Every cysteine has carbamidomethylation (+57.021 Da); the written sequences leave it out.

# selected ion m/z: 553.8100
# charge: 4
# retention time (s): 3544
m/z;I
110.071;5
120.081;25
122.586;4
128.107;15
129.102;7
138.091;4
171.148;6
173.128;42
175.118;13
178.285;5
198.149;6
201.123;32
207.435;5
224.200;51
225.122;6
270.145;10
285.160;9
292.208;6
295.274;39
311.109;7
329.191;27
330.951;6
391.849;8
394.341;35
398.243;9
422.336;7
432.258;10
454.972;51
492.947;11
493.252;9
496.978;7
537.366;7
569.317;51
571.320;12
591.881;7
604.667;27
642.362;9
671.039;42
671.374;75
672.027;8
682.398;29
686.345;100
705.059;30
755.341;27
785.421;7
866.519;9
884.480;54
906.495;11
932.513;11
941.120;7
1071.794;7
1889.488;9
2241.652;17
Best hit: VTSIADRLN[Deamidated]VEFALIHKER
Assignment confidence: 70%
Next best: VTSIADRLNVEFALIHKER picked at isotope +1 (25%)
The 1 Da shift has two readings: isotope or deamidation.
From protein: Ribose-phosphate pyrophosphokinase 2 (PRPS2, P11908); Location: 178-196; Taxon: Homo sapiens
Fragment assignments (top candidate): 110.071 imm(H) | 120.081 imm(F) | 173.128 a2 | 175.118 y1 | 201.123 b2 | 270.145 b3-H2O | 285.160 y4²⁺ | 398.243 y6²⁺ | 432.258 y3 | 569.317 y4 | 604.667 y15³⁺ | 642.362 y16³⁺ | 671.374 y17³⁺ | 682.398 y5 | 705.059 y18³⁺ | 866.519 y7 | 906.495 y15²⁺

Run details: The material is from Homo sapiens. The protease used was trypsin. The spectra were recorded with HCD fragmentation.